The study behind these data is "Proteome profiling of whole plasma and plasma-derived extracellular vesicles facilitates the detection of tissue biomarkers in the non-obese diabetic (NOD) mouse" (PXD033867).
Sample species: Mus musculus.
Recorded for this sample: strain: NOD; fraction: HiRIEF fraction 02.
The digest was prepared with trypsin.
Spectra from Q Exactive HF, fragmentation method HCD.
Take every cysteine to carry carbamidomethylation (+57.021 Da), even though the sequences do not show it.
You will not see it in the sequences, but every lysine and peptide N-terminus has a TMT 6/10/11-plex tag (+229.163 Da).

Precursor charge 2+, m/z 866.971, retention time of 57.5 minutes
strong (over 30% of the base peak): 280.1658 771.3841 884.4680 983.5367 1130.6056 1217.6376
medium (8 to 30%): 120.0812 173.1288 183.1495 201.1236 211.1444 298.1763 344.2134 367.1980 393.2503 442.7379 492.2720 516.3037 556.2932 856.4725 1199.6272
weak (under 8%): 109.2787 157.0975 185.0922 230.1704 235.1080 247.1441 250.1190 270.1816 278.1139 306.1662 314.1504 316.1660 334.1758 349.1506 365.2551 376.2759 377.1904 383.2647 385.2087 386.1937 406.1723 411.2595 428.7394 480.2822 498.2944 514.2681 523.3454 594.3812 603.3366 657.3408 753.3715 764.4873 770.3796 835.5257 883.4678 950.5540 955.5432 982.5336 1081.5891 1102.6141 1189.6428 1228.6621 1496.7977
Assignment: NPDTNIVFSPLSIS, very high
Mods: only the fixed ones
Elemental formula: C75[13C]4H126N17[15N]O25
Theoretical neutral mass: 1731.9246 Da
Intensity explained: 78%
Bonds covered: 9 of 13
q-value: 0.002
Measured neutral mass: 1731.927 Da
Fragment ions:
y3: 306.1662
y5: 516.3037
y6: 603.3366
b1: 344.2134
b3: 556.2932
b4: 657.3408
b5: 771.3841
b6: 884.4680
b7: 983.5367
b8: 1130.6056
b9: 1217.6376
y2-H2O: 201.1236
y5-H2O: 498.2944
b5-H2O: 753.3715
b9-H2O: 1199.6272
b12-H2O: 1496.7977
a6: 856.4725
a7: 955.5432
a8: 1102.6141
a9: 1189.6428
int SP-CO: 157.0975
int PL-CO: 183.1495
int SP: 185.0922
int PL: 211.1444
int FS: 235.1080
int VF: 247.1441
int SPL-H2O: 280.1658
int SPL: 298.1763
int VFS-H2O: 316.1660
int VFS: 334.1758
int SPLS: 385.2087
int PLSI: 411.2595
imm F: 120.0812
intact tag: 230.1704